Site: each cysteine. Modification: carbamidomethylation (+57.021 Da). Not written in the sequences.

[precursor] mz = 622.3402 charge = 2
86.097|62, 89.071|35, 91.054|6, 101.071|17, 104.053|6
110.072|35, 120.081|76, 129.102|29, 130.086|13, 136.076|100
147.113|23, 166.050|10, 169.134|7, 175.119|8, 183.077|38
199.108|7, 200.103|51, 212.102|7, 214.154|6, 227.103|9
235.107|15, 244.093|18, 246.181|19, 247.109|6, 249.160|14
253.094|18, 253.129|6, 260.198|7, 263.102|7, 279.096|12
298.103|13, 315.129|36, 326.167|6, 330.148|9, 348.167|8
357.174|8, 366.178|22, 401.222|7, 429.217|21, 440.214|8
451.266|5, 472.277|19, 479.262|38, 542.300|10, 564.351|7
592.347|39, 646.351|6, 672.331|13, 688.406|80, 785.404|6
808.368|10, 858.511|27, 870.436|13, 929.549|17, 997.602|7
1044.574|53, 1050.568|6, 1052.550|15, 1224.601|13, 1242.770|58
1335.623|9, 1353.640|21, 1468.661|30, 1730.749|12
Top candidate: AQDAGIPTMVIK (firm)
Chemical formula: C54H94N14O17S
Mass error: +1.3 ppm
Intensity explained: 41%
Matched peaks: {"86.097": "imm L/I", "101.071": "imm Q", "104.053": "imm M", "129.102": "y(1)-H2O", "130.086": "y(1)-NH3", "147.113": "y(1)", "183.077": "b(2)-NH3", "200.103": "b(2)", "244.093": "internal DAG", "260.198": "y(2)", "298.103": "b(3)-NH3", "315.129": "b(3)", "330.148": "internal PTM", "357.174": "internal DAGI", "429.217": "internal PTMV", "542.300": "internal PTMVI", "688.406": "y(6)", "858.511": "y(8)", "929.549": "y(9)", "1044.574": "y(10)"}

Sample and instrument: Origin (species): Nematostella vectensis. Proteolytic enzyme: trypsin. Which instrument? Q Exactive. Fragment m/z values are singly charged equivalents where a charge could be assigned, and as recorded otherwise.